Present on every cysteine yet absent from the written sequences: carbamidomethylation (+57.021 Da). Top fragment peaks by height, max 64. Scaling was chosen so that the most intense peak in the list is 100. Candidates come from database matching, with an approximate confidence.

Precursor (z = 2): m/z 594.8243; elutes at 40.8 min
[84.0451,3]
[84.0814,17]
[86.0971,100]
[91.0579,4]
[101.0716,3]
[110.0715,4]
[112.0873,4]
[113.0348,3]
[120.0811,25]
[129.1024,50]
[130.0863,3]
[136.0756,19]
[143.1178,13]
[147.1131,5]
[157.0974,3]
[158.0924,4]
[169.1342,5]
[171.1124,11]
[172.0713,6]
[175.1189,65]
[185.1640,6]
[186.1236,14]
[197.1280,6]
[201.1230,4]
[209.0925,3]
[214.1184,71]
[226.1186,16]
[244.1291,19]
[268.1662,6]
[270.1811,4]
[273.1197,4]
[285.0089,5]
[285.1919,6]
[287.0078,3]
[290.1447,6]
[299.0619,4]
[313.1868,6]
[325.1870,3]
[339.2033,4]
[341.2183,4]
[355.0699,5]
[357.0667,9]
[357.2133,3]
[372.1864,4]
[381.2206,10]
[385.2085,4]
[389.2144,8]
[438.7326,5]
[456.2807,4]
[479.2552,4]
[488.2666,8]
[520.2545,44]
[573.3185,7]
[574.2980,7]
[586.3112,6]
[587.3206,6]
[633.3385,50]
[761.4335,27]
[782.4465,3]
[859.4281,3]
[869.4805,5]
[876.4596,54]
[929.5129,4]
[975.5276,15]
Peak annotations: {"y1+": 175.1189, "y2+": 290.1447, "y3+": 389.2144, "y4+": 520.2545, "y5+": 633.3385, "y6+": 761.4335, "y6++": 381.2206, "y7+": 876.4596, "y7++": 438.7326, "y8+": 975.5276, "y8++": 488.2666, "b2+": 214.1184, "b3+": 313.1868, "y1-NH3+": 158.0924, "y2-NH3+": 273.1197, "y3-NH3+": 372.1864, "y7-NH3+": 859.4281, "a2+": 186.1236, "a3+": 285.1919, "p-NH3++": 586.3112, "int DK": 244.1291, "int DKI": 357.2133, "int LVDK": 456.2807, "immonium K-NH3": 84.0814, "immonium L/I": 86.0971, "immonium R-NH3": 112.0873}
Peptide: [Carbamyl]-GLVDKIMVDR
Confidence in the match: 0.99
Modifications: carbamylation on the N-terminus
Chemical formula: C50H89N15O16S
Share of listed intensity explained: 67%
Bonds covered: 8 of 9
Protein: Plectin (PLEC, Q15149)
Residues: 4476-4485
Protein's organism: Homo sapiens
Precursor neutral mass: 1187.634 Da
Order not shown by the fragments: G1-L2

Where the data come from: Species sampled: Homo sapiens. Recorded for this sample: material: lung tissue; clinical group: lung squamous cell carcinoma tumor; method: label-free LC-MS/MS, Q Exactive, basic reversed-phase fractionation; fraction: bRPLC fraction 06. Proteolytic enzyme: trypsin. Spectra were acquired by HCD fragmentation.